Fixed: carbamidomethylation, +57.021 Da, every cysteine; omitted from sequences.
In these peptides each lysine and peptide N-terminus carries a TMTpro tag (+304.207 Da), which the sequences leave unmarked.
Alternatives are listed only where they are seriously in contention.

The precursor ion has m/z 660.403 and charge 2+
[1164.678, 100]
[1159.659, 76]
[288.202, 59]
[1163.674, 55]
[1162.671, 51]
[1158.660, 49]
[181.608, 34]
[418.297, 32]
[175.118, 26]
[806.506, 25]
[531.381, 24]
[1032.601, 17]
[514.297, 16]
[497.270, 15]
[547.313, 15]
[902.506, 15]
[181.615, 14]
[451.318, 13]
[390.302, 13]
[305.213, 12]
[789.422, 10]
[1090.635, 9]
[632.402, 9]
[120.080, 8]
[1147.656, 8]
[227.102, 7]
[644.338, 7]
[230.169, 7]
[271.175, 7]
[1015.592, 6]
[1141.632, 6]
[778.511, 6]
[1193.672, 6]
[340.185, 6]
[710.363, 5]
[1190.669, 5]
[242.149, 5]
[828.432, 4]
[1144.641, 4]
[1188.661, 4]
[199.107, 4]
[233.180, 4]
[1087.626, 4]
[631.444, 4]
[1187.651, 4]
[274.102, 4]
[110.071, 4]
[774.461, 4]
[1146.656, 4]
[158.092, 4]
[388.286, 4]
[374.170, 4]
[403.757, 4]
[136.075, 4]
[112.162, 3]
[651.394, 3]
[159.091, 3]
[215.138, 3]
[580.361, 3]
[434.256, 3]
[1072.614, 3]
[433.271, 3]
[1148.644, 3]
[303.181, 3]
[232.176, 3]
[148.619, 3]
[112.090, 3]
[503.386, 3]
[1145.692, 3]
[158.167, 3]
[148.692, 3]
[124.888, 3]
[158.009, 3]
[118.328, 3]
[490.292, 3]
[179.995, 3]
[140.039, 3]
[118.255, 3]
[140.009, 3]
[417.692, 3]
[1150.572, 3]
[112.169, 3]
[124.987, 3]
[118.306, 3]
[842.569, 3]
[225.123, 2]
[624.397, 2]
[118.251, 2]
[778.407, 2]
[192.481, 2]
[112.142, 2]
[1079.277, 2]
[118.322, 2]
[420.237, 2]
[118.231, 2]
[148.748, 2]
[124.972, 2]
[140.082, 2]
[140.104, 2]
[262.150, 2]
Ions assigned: 175.118 (y1 +R), 288.202 (y2 +L), 514.297 (y4 +PE), 789.422 (y6 +QF), 902.506 (y7 +L), 418.297 (b1 +L), 531.381 (b2 +L), 806.506 (b4 +QF), 1032.601 (b6 +PE), 1145.692 (b7 +L), 158.092 (y1-NH3), 271.175 (y2-NH3), 497.270 (y4-NH3), 644.338 (y5-NH3), 390.302 (a1), 503.386 (a2), 631.444 (a3), 778.511 (a4), 651.394 (p-H2O++), 340.185 (int. PEL), 374.170 (int. FPE), 120.080 (imm. F), 305.213 (tag ion)
Best match: LLQFPELR
Probability correct: 90%
PTMs: only the fixed ones
Elemental formula: C56[13C]7H103N13[15N]2O15
Calculated monoisotopic mass: 1318.7934 Da
Matched intensity: 33%
Bond coverage: 5 of 7
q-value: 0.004
Stretches of unproven order: Q3-F4, P5-E6

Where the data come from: Material from Homo sapiens was analysed. Conditions of this sample: material: Merkel cell carcinoma cells. Protein digestion was performed with trypsin. Tandem mass spectra were obtained on Orbitrap Eclipse by means of HCD fragmentation.